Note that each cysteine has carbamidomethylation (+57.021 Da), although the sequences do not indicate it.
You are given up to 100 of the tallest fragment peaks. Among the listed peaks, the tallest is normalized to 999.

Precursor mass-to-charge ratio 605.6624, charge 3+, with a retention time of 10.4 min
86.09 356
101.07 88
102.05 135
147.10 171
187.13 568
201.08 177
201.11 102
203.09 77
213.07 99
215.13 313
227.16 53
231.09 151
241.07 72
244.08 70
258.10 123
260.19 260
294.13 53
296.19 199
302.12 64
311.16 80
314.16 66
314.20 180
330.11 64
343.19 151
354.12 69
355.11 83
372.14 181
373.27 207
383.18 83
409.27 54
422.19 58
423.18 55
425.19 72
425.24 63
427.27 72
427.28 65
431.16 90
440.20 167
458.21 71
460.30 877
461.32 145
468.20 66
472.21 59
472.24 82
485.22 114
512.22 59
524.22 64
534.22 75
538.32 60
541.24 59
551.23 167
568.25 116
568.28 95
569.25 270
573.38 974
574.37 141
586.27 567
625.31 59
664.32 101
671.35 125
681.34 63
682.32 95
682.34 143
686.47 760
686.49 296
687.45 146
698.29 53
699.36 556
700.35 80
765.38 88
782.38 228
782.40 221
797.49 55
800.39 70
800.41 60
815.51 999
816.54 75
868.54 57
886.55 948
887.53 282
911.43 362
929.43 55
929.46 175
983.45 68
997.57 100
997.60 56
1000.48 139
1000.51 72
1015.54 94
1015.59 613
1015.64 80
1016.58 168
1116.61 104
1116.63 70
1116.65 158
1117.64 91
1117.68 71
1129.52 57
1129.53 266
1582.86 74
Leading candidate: TLQENITEAELLSLIK
Confidence in the match: 90%
Theoretical neutral mass: 1814.0037 Da
Mass error: -21.1 ppm
Matched intensity: 42%
Bond coverage: 8 of 15
Taxon: Helicobacter pylori
Precursor neutral mass: 1813.965 Da
Explained peaks:
y5+ 573.38
y6+ 686.49
y7+ 815.51
y8+ 886.55
y9+ 1015.59
y10+ 1116.65
b4+ 472.24
b5+ 586.27
b6+ 699.36
b7+ 800.41
b8+ 929.46
b9+ 1000.48
b10+ 1129.53
y7-H2O+ 797.49
y8-H2O+ 868.54
y9-H2O+ 997.60
y14-H2O+ 1582.86
b5-H2O+ 568.28
b5-NH3+ 569.25
b6-H2O+ 681.34
b6-NH3+ 682.34
b7-H2O+ 782.40
b8-H2O+ 911.43
b9-NH3+ 983.45

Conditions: Conditions of this sample: organism: Helicobacter pylori. Protease for the digest: trypsin.